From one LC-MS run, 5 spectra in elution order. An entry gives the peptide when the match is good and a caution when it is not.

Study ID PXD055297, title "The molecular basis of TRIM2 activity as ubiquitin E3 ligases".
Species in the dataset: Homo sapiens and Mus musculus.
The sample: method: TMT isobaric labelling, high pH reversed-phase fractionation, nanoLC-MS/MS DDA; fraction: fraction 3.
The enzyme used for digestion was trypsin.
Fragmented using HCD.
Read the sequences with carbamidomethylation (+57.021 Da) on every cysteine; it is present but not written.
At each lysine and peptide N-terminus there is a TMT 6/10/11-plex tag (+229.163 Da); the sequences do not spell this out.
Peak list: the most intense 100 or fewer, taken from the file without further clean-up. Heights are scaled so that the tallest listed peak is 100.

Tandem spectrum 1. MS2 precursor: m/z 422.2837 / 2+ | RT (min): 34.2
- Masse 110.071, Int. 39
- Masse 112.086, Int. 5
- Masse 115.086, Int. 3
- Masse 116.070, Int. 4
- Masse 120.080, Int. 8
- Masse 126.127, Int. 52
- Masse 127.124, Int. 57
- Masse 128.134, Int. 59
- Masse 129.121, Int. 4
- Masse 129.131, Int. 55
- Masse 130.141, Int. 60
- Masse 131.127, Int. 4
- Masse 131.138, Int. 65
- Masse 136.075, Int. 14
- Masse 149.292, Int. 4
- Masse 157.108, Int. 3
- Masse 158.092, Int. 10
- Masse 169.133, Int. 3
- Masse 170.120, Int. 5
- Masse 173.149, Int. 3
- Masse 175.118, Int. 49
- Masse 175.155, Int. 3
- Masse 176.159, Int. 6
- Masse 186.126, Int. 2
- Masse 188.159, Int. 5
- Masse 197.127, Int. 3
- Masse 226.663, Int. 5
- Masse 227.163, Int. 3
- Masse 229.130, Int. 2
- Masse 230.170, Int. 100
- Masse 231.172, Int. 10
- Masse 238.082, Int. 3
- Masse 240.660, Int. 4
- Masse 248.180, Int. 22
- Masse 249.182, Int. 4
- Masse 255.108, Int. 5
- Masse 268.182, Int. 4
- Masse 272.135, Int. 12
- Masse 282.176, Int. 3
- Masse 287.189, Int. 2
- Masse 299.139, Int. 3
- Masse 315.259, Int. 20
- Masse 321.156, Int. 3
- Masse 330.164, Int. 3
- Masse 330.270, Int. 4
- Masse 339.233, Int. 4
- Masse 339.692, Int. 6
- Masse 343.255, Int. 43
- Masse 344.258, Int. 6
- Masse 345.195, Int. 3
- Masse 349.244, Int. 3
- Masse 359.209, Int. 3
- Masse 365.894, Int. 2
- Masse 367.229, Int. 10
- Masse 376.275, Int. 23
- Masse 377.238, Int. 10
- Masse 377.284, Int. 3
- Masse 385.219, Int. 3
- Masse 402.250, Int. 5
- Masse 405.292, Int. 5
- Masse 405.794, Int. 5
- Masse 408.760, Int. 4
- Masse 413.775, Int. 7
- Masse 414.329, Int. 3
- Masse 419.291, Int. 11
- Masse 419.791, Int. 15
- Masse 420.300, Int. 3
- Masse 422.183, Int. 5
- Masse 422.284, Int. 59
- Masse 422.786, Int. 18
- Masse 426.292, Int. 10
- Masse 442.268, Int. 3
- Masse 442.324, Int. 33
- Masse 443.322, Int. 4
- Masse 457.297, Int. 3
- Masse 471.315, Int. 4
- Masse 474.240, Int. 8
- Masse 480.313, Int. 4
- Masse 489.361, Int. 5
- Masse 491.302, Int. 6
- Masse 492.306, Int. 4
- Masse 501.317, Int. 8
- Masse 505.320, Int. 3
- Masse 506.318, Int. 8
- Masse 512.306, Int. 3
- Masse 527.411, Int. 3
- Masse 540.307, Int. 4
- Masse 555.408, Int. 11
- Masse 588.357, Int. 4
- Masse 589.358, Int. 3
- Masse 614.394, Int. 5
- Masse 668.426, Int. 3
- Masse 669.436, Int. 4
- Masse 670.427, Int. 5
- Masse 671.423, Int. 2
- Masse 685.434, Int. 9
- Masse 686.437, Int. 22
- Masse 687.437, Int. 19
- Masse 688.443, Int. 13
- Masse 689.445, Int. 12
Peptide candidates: unidentified

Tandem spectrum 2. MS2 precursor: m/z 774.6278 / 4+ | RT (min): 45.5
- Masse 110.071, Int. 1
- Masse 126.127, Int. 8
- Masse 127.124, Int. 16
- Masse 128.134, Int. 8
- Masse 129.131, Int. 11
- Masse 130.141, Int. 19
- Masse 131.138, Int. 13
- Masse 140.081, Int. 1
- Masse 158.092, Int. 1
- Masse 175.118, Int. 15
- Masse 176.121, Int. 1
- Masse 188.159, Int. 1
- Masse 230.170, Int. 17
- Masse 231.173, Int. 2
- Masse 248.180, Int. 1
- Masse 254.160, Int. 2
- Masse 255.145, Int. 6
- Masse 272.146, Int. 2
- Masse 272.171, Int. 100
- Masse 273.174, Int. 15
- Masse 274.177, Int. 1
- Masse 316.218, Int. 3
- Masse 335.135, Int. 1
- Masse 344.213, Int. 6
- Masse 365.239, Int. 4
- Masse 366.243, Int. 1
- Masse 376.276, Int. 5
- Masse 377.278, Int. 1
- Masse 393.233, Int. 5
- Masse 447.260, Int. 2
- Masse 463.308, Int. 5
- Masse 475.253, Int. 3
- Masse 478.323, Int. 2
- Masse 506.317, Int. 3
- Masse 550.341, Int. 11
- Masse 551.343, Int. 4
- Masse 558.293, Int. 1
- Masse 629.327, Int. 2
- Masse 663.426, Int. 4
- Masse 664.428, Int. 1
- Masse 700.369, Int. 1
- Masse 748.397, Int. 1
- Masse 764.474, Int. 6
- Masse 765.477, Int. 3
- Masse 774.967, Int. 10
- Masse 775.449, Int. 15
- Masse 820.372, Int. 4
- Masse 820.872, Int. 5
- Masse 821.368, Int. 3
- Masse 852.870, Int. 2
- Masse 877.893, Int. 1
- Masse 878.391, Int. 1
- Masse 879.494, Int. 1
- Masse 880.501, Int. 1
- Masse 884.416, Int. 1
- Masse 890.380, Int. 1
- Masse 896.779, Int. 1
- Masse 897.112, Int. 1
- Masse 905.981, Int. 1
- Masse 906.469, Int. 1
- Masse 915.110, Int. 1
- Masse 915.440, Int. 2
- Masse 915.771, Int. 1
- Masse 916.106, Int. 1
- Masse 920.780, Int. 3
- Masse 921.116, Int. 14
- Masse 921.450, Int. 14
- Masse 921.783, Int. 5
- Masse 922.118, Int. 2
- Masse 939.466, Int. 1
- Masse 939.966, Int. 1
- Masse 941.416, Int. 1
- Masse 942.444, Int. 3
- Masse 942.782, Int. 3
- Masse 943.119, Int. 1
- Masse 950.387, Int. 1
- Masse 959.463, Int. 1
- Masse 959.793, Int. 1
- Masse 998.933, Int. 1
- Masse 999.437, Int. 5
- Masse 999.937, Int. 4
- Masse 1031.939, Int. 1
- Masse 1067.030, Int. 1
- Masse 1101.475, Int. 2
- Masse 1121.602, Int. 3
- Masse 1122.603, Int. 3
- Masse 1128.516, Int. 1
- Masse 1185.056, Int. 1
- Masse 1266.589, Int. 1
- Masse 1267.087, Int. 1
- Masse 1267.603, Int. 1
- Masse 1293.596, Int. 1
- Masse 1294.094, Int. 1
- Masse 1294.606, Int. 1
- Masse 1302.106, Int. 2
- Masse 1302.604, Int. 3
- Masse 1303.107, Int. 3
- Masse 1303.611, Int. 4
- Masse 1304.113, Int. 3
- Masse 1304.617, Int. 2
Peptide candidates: unassigned

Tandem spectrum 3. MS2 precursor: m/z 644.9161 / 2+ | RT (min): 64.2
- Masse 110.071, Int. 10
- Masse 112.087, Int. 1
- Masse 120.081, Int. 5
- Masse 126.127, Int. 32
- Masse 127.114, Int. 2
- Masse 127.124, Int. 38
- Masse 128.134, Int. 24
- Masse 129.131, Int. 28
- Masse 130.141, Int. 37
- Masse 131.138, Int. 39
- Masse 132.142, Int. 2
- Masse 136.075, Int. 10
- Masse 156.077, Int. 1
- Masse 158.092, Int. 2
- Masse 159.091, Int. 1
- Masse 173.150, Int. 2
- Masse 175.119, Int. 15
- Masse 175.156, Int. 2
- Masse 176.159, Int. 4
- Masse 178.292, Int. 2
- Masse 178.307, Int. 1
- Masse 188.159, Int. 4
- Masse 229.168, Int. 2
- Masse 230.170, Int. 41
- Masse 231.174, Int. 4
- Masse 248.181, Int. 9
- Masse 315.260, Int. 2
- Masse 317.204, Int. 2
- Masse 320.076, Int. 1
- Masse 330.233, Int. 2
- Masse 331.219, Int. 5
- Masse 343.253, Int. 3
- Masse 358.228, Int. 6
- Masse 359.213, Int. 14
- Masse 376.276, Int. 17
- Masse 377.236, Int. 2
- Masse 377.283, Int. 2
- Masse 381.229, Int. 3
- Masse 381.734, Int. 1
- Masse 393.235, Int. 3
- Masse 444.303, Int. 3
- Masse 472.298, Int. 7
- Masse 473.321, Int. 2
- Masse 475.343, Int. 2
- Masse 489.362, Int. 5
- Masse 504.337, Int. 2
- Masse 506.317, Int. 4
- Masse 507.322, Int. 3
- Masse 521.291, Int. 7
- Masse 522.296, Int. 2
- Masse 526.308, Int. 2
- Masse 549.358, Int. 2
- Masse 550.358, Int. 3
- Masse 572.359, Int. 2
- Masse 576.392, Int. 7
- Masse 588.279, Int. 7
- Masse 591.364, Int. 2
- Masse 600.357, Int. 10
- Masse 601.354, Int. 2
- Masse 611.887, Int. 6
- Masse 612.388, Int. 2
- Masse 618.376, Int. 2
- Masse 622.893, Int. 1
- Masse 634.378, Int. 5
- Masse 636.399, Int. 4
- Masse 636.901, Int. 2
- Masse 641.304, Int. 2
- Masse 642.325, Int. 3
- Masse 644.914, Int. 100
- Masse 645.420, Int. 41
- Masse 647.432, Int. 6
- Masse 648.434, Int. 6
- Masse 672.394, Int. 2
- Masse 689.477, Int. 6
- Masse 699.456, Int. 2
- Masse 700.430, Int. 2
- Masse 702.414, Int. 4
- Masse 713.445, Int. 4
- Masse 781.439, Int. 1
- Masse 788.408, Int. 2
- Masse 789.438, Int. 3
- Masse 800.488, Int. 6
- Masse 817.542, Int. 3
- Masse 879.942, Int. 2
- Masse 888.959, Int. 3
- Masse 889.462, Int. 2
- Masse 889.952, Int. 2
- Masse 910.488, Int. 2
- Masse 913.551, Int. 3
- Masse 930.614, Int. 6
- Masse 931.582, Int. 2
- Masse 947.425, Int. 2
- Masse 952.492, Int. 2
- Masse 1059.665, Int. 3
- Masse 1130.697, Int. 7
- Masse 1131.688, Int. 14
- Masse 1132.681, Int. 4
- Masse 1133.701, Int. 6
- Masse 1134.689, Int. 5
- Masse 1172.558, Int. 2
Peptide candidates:
1. ELQISLK	75%
Fragment ions: 376.28 (y1) | 489.36 (y2) | 576.39 (y3) | 689.48 (y4) | 817.54 (y5) | 930.61 (y6) | 359.21 (b1) | 472.30 (b2) | 600.36 (b3) | 713.45 (b4) | 913.55 (b6) | 331.22 (a1) | 444.30 (a2) | 572.36 (a3) | 636.40 (precursor-NH3++) | 644.91 (precursor++) | 230.17 (whole tag) | 126.13 (reporter) | 127.12 (reporter) | 128.13 (reporter) | 129.13 (reporter) | 130.14 (reporter) | 131.14 (reporter) | 132.14 (reporter isotope) | 231.17 (whole tag isotope) | 377.28 (y1 isotope) | 636.90 (precursor-NH3++ isotope) | 645.42 (precursor++ isotope)

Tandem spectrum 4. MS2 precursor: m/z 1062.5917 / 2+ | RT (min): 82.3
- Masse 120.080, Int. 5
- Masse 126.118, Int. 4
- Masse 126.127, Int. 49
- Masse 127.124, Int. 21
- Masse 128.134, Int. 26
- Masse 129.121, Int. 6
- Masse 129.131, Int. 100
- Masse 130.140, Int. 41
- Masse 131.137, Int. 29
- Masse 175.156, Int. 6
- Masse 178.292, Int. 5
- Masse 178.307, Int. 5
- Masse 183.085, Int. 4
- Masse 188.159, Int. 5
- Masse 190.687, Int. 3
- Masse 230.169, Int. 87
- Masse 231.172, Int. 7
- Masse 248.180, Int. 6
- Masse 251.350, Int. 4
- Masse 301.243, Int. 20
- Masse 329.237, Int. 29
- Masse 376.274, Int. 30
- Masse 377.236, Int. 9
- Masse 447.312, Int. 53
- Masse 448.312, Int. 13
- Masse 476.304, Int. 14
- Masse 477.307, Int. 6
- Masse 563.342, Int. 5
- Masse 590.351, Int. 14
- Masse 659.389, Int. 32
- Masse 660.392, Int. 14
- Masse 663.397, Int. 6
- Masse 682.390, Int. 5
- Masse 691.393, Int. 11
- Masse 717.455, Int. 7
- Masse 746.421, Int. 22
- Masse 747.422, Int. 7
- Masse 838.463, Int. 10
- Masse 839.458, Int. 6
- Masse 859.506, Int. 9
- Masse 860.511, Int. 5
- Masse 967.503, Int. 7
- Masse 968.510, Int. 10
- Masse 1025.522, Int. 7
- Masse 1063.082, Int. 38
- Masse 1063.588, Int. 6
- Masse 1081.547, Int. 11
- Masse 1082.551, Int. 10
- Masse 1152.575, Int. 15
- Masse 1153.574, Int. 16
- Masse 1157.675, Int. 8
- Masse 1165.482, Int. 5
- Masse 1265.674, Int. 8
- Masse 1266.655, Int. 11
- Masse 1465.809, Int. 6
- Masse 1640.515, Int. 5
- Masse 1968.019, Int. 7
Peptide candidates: no confident match

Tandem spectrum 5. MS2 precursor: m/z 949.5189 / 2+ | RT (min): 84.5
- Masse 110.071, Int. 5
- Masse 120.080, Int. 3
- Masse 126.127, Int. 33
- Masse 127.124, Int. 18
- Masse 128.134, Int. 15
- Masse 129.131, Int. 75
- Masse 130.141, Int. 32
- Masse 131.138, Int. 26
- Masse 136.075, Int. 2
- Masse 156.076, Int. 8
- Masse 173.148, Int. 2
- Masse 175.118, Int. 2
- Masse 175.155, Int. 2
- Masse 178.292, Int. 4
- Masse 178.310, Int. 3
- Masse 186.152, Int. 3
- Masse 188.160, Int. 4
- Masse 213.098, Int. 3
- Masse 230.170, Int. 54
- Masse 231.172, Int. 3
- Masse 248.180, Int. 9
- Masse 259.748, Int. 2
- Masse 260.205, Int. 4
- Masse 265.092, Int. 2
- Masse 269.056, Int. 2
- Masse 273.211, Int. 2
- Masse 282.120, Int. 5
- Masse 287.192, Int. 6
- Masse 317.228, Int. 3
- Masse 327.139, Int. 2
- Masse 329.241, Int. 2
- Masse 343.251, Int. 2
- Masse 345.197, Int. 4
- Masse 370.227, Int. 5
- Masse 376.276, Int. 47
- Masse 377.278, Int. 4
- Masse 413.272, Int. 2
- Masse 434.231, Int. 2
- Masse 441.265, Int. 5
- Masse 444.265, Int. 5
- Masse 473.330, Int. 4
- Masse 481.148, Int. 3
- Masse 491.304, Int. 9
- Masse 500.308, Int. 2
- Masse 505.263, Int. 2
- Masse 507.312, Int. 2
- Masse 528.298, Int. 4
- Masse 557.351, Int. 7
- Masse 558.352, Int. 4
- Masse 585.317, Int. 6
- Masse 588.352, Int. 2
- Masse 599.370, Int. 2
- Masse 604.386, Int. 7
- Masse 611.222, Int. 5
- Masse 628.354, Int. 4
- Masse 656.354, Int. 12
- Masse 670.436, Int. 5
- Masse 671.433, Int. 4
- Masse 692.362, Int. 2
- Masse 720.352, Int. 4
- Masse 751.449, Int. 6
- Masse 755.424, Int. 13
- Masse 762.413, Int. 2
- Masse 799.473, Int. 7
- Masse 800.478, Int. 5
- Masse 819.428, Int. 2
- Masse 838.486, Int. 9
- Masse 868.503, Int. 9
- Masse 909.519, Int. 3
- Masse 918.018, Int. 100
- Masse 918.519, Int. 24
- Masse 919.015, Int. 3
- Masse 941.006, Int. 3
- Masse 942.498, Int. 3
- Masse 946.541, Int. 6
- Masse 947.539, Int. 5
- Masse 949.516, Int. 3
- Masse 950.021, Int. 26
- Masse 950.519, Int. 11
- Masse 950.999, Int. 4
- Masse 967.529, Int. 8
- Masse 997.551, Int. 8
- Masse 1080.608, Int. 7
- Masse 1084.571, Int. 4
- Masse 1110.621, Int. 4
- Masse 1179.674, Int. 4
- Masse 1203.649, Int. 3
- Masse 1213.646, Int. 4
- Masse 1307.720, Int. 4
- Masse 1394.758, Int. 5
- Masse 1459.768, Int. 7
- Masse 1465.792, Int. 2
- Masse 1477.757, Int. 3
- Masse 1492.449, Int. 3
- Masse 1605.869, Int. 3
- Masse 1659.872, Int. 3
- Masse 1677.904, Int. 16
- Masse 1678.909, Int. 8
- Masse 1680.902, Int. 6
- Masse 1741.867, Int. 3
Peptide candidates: no confident match